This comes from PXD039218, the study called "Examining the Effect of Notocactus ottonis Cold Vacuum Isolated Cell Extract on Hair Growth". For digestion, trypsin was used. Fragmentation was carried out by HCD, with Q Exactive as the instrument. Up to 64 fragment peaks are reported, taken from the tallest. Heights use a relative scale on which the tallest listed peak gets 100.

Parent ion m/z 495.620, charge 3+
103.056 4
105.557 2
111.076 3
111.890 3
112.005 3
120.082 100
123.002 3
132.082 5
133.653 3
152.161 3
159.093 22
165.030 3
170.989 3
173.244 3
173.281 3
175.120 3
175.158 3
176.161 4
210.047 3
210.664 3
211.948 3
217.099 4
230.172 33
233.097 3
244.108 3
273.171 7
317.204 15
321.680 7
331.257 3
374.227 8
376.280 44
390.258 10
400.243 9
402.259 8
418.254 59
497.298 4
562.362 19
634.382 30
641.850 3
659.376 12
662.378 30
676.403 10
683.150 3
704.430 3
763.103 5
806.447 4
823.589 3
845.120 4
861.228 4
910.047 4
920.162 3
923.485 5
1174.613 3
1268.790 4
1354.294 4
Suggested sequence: [TMT6plex]-STPFFNWK[TMT6plex] [firm, 99%]
Modifications: a TMT 6/10/11-plex tag on the N-terminus and a TMT 6/10/11-plex tag on K8 | Molecular formula: C67[13C]8H107N13[15N]2O16 | Intensity explained: 75% | Backbone bonds with an ion: 6 of 7 | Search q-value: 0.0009 | Protein: Dermokine (Dmkn, Q6P253)
Identified fragments: y1 at 376.280 | y2 at 562.362 | y3 at 676.403 | b1 at 317.204 | b2 at 418.254 | b4 at 662.378 | b6 at 923.485 | y2-NH3 2+ at 273.171 | y3-NH3 at 659.376 | y4-NH3 at 806.447 | b2-H2O at 400.243 | b3-H2O at 497.298 | a2 at 390.258 | a4 at 634.382 | imm F at 120.082 | imm W at 159.093 | intact tag at 230.172